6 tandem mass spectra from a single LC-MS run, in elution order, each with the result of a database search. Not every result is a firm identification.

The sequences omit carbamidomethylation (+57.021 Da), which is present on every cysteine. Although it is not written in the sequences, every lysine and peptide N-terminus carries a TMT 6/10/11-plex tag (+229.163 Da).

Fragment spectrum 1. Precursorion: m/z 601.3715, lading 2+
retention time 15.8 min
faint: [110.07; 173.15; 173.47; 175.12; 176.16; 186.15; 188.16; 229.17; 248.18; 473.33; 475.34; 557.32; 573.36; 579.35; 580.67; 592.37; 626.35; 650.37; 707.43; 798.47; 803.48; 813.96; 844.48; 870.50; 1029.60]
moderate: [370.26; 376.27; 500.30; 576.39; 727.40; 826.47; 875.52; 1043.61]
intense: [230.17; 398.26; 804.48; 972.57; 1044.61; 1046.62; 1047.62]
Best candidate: PAPMTVK, 0.99
PTMs: only the fixed ones; Calculated monoisotopic mass: 1200.7306 Da; Precursor error: -1.8 ppm
Peaks accounted for: 376.27 y1; 475.34 y2; 576.39 y3; 707.43 y4; 804.48 y5; 875.52 y6; 398.26 b2; 626.35 b4; 727.40 b5; 826.47 b6; 370.26 a2; 798.47 a6; 592.37 precursor-18^2; 230.17 intact tag

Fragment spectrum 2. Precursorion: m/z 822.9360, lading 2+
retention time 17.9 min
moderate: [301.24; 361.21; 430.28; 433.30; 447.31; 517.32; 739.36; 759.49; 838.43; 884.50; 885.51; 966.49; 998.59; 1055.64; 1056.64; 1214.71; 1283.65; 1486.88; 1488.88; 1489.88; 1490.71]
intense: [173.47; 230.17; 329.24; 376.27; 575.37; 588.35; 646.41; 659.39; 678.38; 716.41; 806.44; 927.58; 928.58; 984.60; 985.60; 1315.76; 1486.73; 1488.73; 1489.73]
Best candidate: MGGTYVQGGMGK with an M+1 precursor, 0.99
PTMs: only the fixed ones; Calculated monoisotopic mass: 1642.8577 Da
Peaks accounted for: 376.27 y1; 433.30 y2; 678.38 y5; 806.44 y6; 1283.65 y11; 361.21 b1; 739.36 b5; 838.43 b6; 966.49 b7; 230.17 intact tag

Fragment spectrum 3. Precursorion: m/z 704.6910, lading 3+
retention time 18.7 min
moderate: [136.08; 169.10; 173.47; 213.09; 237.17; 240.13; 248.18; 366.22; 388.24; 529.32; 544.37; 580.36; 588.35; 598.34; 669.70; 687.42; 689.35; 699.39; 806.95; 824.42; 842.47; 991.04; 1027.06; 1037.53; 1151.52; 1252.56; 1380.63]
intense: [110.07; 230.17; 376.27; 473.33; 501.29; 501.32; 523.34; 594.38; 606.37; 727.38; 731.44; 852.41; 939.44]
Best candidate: GLECYSPDTQHAFK with an M+1 precursor, 0.99
PTMs: only the fixed ones; Calculated monoisotopic mass: 2110.0559 Da
Peaks accounted for: 376.27 y1; 523.34 y2; 594.38 y3; 731.44 y4; 366.22 y4^2; 529.32 b3; 689.35 b4; 852.41 b5; 939.44 b6; 1151.52 b8; 1252.56 b9; 1380.63 b10; 842.47 y5-17; 501.32 a3; 824.42 a5; 213.09 internal PD; 110.07 immonium H; 136.08 immonium Y; 230.17 intact tag

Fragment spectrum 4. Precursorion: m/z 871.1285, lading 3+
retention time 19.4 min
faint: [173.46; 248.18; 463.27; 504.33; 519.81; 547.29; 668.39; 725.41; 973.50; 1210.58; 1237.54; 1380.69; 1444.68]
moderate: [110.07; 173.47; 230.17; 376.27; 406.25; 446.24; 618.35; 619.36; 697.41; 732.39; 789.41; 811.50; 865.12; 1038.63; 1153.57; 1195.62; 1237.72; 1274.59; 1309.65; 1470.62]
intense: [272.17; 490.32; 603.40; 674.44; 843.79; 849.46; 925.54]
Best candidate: M(ox)LQNGPSEDGVAQINHAINK with an M+1 precursor, 0.99
PTMs: oxidation on M1; Calculated monoisotopic mass: 2609.3637 Da
Peaks accounted for: 376.27 y1; 490.32 y2; 603.40 y3; 674.44 y4; 811.50 y5; 406.25 y5^2; 925.54 y6; 463.27 y6^2; 519.81 y7^2; 1237.72 y9; 619.36 y9^2; 697.41 y11^2; 618.35 b3; 732.39 b4; 789.41 b5; 973.50 b7; 1274.59 b10; 1444.68 b12; 668.39 b4-64; 725.41 b5-64; 1153.57 b9-64; 1210.58 b10-64; 1309.65 b11-64; 1380.69 b12-64; 849.46 precursor-64^3; 865.12 precursor-17^3; 110.07 immonium H; 230.17 intact tag

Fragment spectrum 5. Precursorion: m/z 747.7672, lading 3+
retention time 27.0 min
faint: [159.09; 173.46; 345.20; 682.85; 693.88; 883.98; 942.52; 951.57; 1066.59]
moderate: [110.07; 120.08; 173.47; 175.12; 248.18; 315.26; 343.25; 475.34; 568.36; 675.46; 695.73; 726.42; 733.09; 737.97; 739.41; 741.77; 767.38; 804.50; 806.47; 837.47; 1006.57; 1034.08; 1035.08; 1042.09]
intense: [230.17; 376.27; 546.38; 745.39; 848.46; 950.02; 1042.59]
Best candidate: ISAEDKETILDAVK with a sodium ion in place of a proton (+21.982 Da) (unlocalised), 0.40
Peaks accounted for: 376.27 y1; 475.34 y2; 546.38 y3; 737.97 y9^2; 806.47 y10^2; 950.02 y13^2; 343.25 b1; 767.38 b5; 848.46 b11^2; 883.98 b12^2; 315.26 a1; 741.77 precursor-18^3; 230.17 intact tag

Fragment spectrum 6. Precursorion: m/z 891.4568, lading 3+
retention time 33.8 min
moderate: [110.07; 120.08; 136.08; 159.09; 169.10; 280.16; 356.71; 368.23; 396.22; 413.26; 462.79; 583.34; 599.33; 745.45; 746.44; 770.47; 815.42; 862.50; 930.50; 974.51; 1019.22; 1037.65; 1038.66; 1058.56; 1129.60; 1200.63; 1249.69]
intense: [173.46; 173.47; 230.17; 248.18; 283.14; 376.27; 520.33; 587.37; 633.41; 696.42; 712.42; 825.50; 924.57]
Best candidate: GTPNILVLAECWN(deam)NDGTPNK, 0.75; or GTPNILVLAECWNNDGTPNK with an M+1 precursor, 0.05
A deamidated peptide is hard to tell from a heavier isotope of the unmodified one.
Peaks accounted for (top candidate): 376.27 y1; 587.37 y3; 745.45 y5; 974.51 y7; 599.33 b4; 712.42 b5; 825.50 b6; 924.57 b7; 1037.65 b8; 159.09 immonium W; 230.17 intact tag; 1038.66 b8 13C

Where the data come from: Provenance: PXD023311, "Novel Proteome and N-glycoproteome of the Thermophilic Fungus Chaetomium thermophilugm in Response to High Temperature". The sample material stems from Thermochaetoides thermophila. Conditions of this sample: strain: CGMCC 3.17990; material: mycelium; medium: CCM medium; time: 3 days growth; temperature: 30, 50 and 55 °C mixed in one TMT set; fraction: 1. Proteolysis was carried out with trypsin. The spectra come from Q Exactive Plus, and fragmentation was by HCD.